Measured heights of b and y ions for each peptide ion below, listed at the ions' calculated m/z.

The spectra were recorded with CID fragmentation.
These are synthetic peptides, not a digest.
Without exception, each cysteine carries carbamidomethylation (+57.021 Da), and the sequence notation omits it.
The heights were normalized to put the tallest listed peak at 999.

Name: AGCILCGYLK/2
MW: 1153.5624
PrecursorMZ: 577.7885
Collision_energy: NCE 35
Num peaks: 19
260.197 84 y2
289.096 281 b3
377.202 9 y6²⁺
402.181 205 b4
423.260 69 y3
433.744 13 y7²⁺
480.282 273 y4
513.759 661 y8²⁺
515.265 342 b5
542.270 135 y9²⁺
640.312 673 y5
675.295 172 b6
732.317 52 b7
753.396 999 y6
866.480 441 y7
895.380 167 b8
1008.464 260 b9
1026.511 29 y8
1083.533 5 y9

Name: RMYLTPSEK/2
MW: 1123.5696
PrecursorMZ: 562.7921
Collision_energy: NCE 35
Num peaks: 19
276.155 80 y2
281.148 1 y5²⁺
288.149 21 b2
333.176 15 b5²⁺
363.187 77 y3
381.702 13 b6²⁺
419.221 3 y7²⁺
425.218 22 b7²⁺
451.212 77 b3
460.240 664 y4
489.739 28 b8²⁺
564.296 2 b4
665.344 999 b5
674.372 35 y6
762.397 20 b6
837.435 42 y7
849.429 265 b7
968.476 63 y8
978.471 586 b8

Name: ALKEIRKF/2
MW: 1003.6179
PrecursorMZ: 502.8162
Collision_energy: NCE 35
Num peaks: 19
166.086 11 y1
185.128 39 b2
278.179 4 b5²⁺
282.187 3 y4²⁺
294.181 32 y2
313.223 34 b3
356.229 12 b6²⁺
410.756 999 y6²⁺
420.277 620 b7²⁺
442.266 158 b4
450.282 82 y3
467.298 223 y7²⁺
555.350 32 b5
563.366 336 y4
692.409 564 y5
711.451 61 b6
820.504 237 y6
839.546 12 b7
933.588 1 y7

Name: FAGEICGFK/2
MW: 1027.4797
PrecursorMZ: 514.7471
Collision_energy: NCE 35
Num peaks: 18
147.113 5 y1
219.113 246 b2
256.120 4 y4²⁺
276.134 26 b3
294.181 11 y2
351.203 46 y3
377.184 22 y6²⁺
405.177 108 b4
441.213 39 y8²⁺
511.233 15 y4
518.261 1 b5
624.317 183 y5
678.292 21 b6
735.313 10 b7
753.360 38 y6
810.381 999 y7
881.419 93 y8
882.381 81 b8

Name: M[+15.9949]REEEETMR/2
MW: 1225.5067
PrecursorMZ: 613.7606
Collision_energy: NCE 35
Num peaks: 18
281.618 140 b4²⁺
304.144 280 b2
306.159 50 y2
346.139 125 b5²⁺
397.671 47 y6²⁺
407.207 999 y3
433.186 85 b3
526.705 133 b8²⁺
536.250 836 y4
540.243 231 y8²⁺
562.229 577 b4
665.292 534 y5
691.272 612 b5
794.335 307 y6
820.314 537 b6
921.362 433 b7
923.378 484 y7
1052.402 807 b8

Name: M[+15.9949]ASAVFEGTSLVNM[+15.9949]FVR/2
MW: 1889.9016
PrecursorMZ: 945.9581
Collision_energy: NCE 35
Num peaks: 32
274.187 5 y2
306.112 22 b3
377.149 37 b4
421.256 142 y3
476.217 256 b5
568.291 188 y4
570.298 8 y10²⁺
623.286 137 b6
682.334 999 y5
708.353 36 y12²⁺
752.328 311 b7
757.887 35 y13²⁺
781.403 627 y6
793.406 23 y14²⁺
809.350 111 b8
872.440 12 y16²⁺
894.487 388 y7
910.398 250 b9
981.519 575 y8
997.430 86 b10
1082.566 224 y9
1110.514 152 b11
1139.588 869 y10
1209.582 609 b12
1268.630 554 y11
1323.625 100 b13
1415.699 779 y12
1470.660 92 b14
1514.767 159 y13
1585.804 48 y14
1617.729 41 b15
1716.797 197 b16

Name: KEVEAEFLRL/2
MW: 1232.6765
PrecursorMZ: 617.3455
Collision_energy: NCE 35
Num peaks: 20
258.145 24 b2
288.203 22 y2
339.203 36 y5²⁺
357.213 34 b3
401.287 33 y3
417.206 20 b7²⁺
439.243 1 y7²⁺
486.256 999 b4
548.355 79 y4
551.798 111 b9²⁺
553.298 83 y9²⁺
557.293 23 b5
677.398 79 y5
686.336 24 b6
748.435 138 y6
833.404 13 b7
877.478 125 y7
946.488 16 b8
976.546 230 y8
1105.589 169 y9

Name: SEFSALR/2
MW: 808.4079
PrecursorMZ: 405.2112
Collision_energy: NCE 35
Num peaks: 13
175.119 28 y1
217.082 461 b2
288.203 38 y2
297.174 47 y5²⁺
359.240 56 y3
361.695 19 y6²⁺
364.150 104 b3
446.272 196 y4
451.182 25 b4
522.219 13 b5
593.341 999 y5
635.304 15 b6
722.383 3 y6

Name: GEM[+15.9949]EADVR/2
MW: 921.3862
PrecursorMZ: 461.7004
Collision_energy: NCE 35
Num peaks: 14
175.119 270 y1
187.071 175 b2
274.187 528 y2
295.151 11 y5²⁺
334.107 184 b3
368.668 999 y6²⁺
389.214 289 y3
433.190 277 y7²⁺
460.251 6 y4
534.186 130 b5
589.294 404 y5
649.213 415 b6
736.329 230 y6
748.282 105 b7

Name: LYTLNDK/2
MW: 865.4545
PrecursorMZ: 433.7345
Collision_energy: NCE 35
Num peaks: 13
147.113 14 y1
245.137 1 y4²⁺
262.140 7 y2
277.155 352 b2
295.661 4 y5²⁺
376.183 41 y3
378.202 45 b3
489.267 55 y4
491.286 9 b4
590.314 999 y5
605.329 4 b5
720.356 9 b6
753.378 62 y6

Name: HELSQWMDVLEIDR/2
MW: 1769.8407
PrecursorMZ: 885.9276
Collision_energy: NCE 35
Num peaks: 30
267.109 107 b2
290.146 61 y2
380.193 122 b3
403.230 192 y3
430.230 63 y7²⁺
456.705 439 b7²⁺
467.225 81 b4
495.750 5 y8²⁺
514.219 40 b8²⁺
532.273 194 y4
595.283 243 b5
645.357 393 y5
696.335 49 y11²⁺
744.425 708 y6
781.363 388 b6
817.398 186 y13²⁺
859.452 672 y7
912.403 177 b7
990.492 663 y8
1027.430 437 b8
1126.499 217 b9
1176.572 729 y9
1239.583 168 b10
1304.630 198 y10
1368.625 87 b11
1391.662 694 y11
1481.709 93 b12
1504.746 999 y12
1596.736 271 b13
1633.789 166 y13